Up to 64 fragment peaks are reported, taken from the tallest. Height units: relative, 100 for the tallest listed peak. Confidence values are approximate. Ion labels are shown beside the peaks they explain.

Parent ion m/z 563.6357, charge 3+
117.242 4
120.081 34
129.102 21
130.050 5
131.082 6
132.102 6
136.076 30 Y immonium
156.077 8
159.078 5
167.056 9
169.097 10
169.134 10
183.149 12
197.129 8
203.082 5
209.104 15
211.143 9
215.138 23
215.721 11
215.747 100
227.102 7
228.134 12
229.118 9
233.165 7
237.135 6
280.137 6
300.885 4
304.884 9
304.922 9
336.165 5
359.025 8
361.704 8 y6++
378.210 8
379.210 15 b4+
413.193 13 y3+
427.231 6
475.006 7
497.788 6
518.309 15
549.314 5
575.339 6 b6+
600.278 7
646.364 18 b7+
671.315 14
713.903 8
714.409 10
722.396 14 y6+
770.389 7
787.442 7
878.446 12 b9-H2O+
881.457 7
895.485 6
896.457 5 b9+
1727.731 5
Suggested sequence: VAAHPVAYSAPLVHAW 0.90
Calculated mass: 1687.8835 Da
Precursor error: +1.1 ppm
Share of listed intensity explained: 19%
Bond coverage: 6 of 15
From protein: Uncharacterized protein (HERILL_LOCUS5729, A0A7R8YRH1)
Protein's organism: Hermetia illucens
Observed mass: 1687.885 Da
Residues the ladder does not order: V1-H4, P5-V6, Y8-S9, P11-V13, H14-W16

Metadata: Sample from Hermetia illucens. The study looks for antimicrobial peptides that black soldier fly larvae make when challenged with the sulfate-reducing bacterium Desulfovibrio vulgaris. Fifth-instar larvae injected with D. vulgaris were compared with untreated control larvae by peptidomics, and upregulated peptides were screened as antimicrobial candidates. Experimental condition: material: whole larvae; time: fifth-instar larvae, 24 h after challenge; treatment: untreated control; extract: 8 M urea lysate, ultrafiltration filtrate (peptides). Take into account that no protease digestion was applied to these peptides. MS2 spectra: HCD, acquired on Q Exactive HF-X.